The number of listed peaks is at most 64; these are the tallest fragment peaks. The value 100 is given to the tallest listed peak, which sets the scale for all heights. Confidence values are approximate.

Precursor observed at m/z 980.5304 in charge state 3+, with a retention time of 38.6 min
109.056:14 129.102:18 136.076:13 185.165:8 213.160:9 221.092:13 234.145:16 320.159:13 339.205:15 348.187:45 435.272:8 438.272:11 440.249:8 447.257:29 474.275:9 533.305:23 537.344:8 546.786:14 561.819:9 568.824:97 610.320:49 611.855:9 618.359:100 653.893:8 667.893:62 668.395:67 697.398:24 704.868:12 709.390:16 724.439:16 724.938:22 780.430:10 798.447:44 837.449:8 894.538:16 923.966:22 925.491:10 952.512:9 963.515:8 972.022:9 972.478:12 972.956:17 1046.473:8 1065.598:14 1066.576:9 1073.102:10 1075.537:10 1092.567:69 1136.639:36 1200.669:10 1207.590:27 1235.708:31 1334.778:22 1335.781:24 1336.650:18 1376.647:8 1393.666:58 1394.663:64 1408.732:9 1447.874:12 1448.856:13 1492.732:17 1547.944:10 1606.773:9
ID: LREQGITPGLAVVLVGEDPASQVYVNSK [0.99]
Modified residues: none
Molecular formula: C130H215N35O42
Mass error: -2.4 ppm
Precursor neutral mass: 2938.569 Da
Fragment ions: y1-H2O = 129.10, immonium Y = 136.08, VL-CO internal = 185.17, VL internal = 213.16, y2 = 234.15, PGLA internal = 339.21, y3 = 348.19, PGLAV internal = 438.27, y4 = 447.26, b10++ = 533.31, y10++ = 546.79, b11++ = 568.82, y5 = 610.32, b12++ = 618.36, b13++ = 667.89, b13++ isotope = 668.40, b6 = 697.40, y6 = 709.39, b14++ = 724.44, b14++ isotope = 724.94, b7-H2O = 780.43, b7 = 798.45, y7 = 837.45, b9 = 952.51, b10 = 1065.60, y10-NH3 = 1075.54, y10 = 1092.57, b11 = 1136.64, y11 = 1207.59, b12 = 1235.71, b13 = 1334.78, b13 isotope = 1335.78, y12 = 1336.65, y13-NH3 = 1376.65, y13 = 1393.67, y13 isotope = 1394.66, b14 = 1447.87, y14 = 1492.73

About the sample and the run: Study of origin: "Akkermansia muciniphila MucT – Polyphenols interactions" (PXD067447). The sample under study is from Akkermansia muciniphila ATCC BAA-835. The sample was digested using trypsin. Instrument: Orbitrap Exploris 480 (fragmentation by HCD).